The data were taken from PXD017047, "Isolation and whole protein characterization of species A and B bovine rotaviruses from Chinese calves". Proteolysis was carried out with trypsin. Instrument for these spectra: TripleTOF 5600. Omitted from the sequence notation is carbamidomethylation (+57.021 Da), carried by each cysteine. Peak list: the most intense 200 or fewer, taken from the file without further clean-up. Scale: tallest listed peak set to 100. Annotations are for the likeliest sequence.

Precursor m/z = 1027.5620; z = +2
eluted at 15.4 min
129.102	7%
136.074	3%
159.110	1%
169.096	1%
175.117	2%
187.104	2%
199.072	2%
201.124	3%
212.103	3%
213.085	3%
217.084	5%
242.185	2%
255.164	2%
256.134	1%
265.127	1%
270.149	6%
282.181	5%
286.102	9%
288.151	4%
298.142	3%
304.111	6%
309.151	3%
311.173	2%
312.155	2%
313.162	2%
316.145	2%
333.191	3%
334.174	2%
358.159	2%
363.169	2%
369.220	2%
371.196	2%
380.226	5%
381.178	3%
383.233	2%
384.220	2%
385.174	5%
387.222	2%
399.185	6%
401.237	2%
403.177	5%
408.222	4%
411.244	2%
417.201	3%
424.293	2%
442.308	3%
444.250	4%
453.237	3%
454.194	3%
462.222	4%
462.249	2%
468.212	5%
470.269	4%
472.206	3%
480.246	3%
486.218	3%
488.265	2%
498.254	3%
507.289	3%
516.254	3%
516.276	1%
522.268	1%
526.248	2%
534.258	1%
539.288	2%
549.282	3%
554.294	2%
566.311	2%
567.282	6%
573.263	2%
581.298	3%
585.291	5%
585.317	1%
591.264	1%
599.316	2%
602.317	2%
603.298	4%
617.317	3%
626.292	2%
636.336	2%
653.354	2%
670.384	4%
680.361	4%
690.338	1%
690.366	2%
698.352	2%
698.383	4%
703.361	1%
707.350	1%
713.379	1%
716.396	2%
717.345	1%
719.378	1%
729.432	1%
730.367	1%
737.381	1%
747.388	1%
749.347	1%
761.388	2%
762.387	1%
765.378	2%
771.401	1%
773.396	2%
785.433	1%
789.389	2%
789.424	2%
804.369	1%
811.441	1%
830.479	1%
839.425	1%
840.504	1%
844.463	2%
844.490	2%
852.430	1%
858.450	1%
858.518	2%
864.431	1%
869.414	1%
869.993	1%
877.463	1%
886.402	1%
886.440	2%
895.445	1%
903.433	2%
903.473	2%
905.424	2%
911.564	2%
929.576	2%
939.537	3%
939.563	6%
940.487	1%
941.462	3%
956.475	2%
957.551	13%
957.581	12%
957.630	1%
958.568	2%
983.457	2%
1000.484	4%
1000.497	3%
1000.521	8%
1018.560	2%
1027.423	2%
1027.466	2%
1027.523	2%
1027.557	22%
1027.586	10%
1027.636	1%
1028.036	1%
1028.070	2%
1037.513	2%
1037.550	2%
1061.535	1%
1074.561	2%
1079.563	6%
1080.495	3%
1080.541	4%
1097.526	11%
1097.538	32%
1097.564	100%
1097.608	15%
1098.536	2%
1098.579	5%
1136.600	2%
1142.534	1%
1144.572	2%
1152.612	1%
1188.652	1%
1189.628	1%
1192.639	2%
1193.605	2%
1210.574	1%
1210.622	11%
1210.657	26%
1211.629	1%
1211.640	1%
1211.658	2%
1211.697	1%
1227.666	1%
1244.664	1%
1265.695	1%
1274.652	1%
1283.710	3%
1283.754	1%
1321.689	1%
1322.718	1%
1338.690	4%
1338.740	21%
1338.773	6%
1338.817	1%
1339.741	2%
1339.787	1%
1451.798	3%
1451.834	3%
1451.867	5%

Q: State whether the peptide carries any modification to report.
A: None.

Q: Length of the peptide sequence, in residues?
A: 19 amino acid residues.

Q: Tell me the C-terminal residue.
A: Arginine, symbol R.

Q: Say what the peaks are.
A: 175.117 y1 +R; 333.191 y3 +SA; 462.222 y4 +E; 591.264 y5 +E; 690.338 y6 +V; 789.424 y7 +V; 1000.497 y9 +PN; 1097.564 y10 +P; 549.282 y10^2; 1210.657 y11 +L; 1338.740 y12 +K; 1451.834 y13 +L; 869.993 y16^2 +SLS; 187.104 b2 +VS; 316.145 b3 +E; 403.177 b4 +S; 516.276 b5 +L; 603.298 b6 +S; 844.463 b8 +LK; 957.551 b9 +L; 1265.695 b12 +PPN; 940.487 b18^2; 573.263 y5-H2O; 771.401 y7-H2O; 886.440 y8-NH3; 1079.563 y10-H2O; 1080.541 y10-NH3; 1192.639 y11-H2O; 1193.605 y11-NH3; 1321.689 y12-NH3; 169.096 b2-H2O; 298.142 b3-H2O; 385.174 b4-H2O; 498.254 b5-H2O; 585.291 b6-H2O; 698.383 b7-H2O; 939.563 b9-H2O; 470.269 b9-H2O^2; 159.110 a2; 288.151 a3; 1018.560 precursor-H2O^2; 1027.557 precursor^2; 201.124 int(SL); 212.103 int(PN); 242.185 int(LK); 286.102 int(SES-H2O); 304.111 int(SES); 311.173 int(PNV); 358.159 int(VEE); 401.237 int(SLSL); 408.222 int(PPNV); 417.201 int(SESL); 507.289 int(PPNVV); 636.336 int(PPNVVE); 1211.658 y11 iso1; 1339.741 y12 iso1

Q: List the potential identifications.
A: VSESLSLKLPPNVVEESAR
Confidence: secure

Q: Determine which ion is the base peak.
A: That peak, m/z 1097.564, is y10: the last 10 residues (PPNVVEESAR), charge 1+.

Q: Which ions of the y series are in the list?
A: y1, y3, y4, y5, y6, y7, y9, y10, y11, y12, y13 and y16.

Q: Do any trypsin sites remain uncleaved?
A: The peptide has 1, after K8.